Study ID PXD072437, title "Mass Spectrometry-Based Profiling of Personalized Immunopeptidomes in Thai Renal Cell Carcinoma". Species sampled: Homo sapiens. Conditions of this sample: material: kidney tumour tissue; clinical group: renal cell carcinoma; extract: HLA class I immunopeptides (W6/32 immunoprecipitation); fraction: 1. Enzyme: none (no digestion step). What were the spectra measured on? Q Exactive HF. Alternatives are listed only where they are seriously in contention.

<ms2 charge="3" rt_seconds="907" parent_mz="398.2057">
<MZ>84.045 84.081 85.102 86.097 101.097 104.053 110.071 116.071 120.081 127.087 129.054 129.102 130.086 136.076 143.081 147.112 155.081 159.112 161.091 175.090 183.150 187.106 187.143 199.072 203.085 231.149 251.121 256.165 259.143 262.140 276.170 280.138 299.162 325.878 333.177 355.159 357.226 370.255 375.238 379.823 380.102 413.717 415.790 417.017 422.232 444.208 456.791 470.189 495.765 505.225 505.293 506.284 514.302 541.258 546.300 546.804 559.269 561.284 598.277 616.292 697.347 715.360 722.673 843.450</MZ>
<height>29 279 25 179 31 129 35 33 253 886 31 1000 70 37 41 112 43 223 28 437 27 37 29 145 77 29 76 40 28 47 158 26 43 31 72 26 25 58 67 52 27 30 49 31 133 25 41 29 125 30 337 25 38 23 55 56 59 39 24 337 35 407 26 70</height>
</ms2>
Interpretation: AMFKVGPEADK
How sure: 99%
Lower-ranked matches: nothing close
Monoisotopic mass: 1191.5958 Da
Bond coverage: 9 of 10
Protein's organism: Homo sapiens
Order not fixed by the main ion series: P7-E8
Annotated peaks: 147.11 [y1 +K], 262.14 [y2 +D], 333.18 [y3 +A], 559.27 [y5 +PE], 280.14 [y5^2], 616.29 [y6 +G], 715.36 [y7 +V], 843.45 [y8 +K], 422.23 [y8^2], 495.77 [y9^2 +F], 561.28 [y10^2 +M], 203.09 [b2 +AM], 129.10 [y1-18], 130.09 [y1-17], 444.21 [y4-18], 541.26 [y5-18], 598.28 [y6-18], 697.35 [y7-18], 413.72 [y8-17^2], 175.09 [a2], 355.16 [internal GPEA], 375.24 [internal FKV], 84.05 [imm. E-18], 84.08 [imm. K-17], 104.05 [imm. M], 120.08 [imm. F]